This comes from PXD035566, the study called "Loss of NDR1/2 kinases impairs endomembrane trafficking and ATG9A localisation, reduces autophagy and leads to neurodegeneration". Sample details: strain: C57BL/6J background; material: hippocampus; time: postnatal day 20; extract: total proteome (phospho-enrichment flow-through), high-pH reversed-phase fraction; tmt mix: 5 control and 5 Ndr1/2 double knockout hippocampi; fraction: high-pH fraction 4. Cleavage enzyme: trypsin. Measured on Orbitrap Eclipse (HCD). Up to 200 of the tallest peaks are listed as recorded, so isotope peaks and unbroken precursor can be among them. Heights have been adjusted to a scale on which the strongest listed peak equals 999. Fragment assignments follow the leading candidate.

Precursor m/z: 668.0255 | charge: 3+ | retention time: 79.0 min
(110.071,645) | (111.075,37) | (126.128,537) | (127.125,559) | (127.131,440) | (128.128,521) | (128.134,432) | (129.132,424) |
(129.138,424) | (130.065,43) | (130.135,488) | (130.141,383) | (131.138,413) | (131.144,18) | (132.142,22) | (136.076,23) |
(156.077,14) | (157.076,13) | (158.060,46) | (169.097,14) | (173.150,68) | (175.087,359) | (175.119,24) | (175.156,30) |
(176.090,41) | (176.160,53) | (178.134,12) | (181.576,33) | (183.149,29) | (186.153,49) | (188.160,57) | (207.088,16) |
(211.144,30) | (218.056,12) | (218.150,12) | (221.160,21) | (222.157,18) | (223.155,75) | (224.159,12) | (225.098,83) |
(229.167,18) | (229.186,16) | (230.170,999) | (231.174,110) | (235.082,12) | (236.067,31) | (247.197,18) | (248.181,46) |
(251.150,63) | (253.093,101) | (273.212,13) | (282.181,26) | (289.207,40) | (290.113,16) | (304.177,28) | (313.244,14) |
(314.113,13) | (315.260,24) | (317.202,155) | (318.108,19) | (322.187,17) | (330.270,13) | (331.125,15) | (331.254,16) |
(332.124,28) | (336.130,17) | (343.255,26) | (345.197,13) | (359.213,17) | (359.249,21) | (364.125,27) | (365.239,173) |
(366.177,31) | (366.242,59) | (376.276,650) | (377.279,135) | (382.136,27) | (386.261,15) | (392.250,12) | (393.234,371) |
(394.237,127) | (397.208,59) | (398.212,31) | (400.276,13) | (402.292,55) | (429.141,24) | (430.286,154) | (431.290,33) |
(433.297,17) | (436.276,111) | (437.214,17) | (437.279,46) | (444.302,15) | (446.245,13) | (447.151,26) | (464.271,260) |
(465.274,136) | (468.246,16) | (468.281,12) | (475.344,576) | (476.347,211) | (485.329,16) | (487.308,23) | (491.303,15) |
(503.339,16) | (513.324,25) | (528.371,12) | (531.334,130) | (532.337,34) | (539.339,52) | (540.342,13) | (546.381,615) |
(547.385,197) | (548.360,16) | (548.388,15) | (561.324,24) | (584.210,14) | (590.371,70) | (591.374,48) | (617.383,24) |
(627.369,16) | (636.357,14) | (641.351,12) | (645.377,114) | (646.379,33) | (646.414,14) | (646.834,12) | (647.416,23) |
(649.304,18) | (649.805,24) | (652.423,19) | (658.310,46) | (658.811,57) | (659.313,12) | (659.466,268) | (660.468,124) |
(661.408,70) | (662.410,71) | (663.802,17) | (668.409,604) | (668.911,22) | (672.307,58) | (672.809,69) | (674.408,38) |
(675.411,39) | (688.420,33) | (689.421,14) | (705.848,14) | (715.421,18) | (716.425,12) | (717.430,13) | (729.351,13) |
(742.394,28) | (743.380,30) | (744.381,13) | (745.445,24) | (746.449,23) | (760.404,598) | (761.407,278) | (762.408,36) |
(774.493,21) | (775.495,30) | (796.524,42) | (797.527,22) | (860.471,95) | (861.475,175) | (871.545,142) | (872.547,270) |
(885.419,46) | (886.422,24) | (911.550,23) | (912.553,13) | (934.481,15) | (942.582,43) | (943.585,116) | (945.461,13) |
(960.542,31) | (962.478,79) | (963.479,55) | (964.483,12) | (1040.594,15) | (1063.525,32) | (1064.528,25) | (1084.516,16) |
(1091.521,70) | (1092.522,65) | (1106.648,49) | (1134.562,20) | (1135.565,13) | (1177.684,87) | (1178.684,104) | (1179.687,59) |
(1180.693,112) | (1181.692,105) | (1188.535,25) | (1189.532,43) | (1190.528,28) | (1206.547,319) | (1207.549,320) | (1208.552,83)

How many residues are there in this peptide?
13 residues long.

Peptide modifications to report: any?
Yep: a TMT 6/10/11-plex tag on the N-terminus, oxidation on W6 and a TMT 6/10/11-plex tag on K13.

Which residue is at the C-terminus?
Lysine [K].

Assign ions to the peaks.
y1 +K(tmt) 376.276
y2 +V 475.344
y3 +A 546.381
y4 +L 659.466
y5 +H 796.524
y6 +D 911.550
y7 +E 1040.594
b1 +(tmt)-S 317.202
b2 +L 430.286
b3 +T 531.334
b4 +N 645.377
b5 +D 760.404
b6 +W(ox) 962.478
b7 +E 1091.521
b8 +D 1206.547
b9(2+) +H 672.307
y1-NH3 359.249
y3-H2O 528.371
b3-H2O 513.324
b4-H2O 627.369
b5-H2O 742.394
b5-NH3 743.380
b8-H2O 1188.535
b8-NH3 1189.532
a1 289.207
a2 402.292
a3 503.339
a4 617.383
a6 934.481
a7 1063.525
internal-HL-CO 223.155
internal-DH-CO 225.098
internal-HL 251.150
internal-DH 253.093
internal-DW(ox)-CO 290.113
internal-W(ox)E-H2O 314.113
internal-DW(ox) 318.108
internal-HLA 322.187
internal-TND 331.125
internal-W(ox)E 332.124
internal-EDH-H2O 364.125
internal-DHL 366.177
internal-EDH 382.136
internal-DW(ox)E-H2O 429.141
internal-DHLA 437.214
internal-DW(ox)E 447.151
internal-W(ox)EDH 584.210
immonium H 110.071
intact tag 230.170
tag reporter 126.128
tag reporter 127.125
tag reporter 127.131
tag reporter 128.128
tag reporter 128.134
tag reporter 129.132
tag reporter 129.138
tag reporter 130.135
tag reporter 130.141
tag reporter 131.138
tag reporter 131.144
immonium H iso1 111.075
tag reporter iso1 132.142
internal-HL-CO iso1 224.159
intact tag iso1 231.174
y1 iso1 377.279
b2 iso1 431.290
y2 iso1 476.347
b3 iso1 532.337
y3 iso1 547.385
y3 iso2 548.388
b4 iso1 646.379
y4 iso1 660.468
b9(2+) iso1 672.809
b5-NH3 iso1 744.381
b5 iso1 761.407
b5 iso2 762.408
y5 iso1 797.527
y6 iso1 912.553
b6 iso1 963.479
b6 iso2 964.483
a7 iso1 1064.528
b7 iso1 1092.522
b8-NH3 iso1 1190.528
b8 iso1 1207.549
b8 iso2 1208.552

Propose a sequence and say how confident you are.
(tmt)-SLTNDW(ox)EDHLAVK(tmt)
ID confidence: 0.90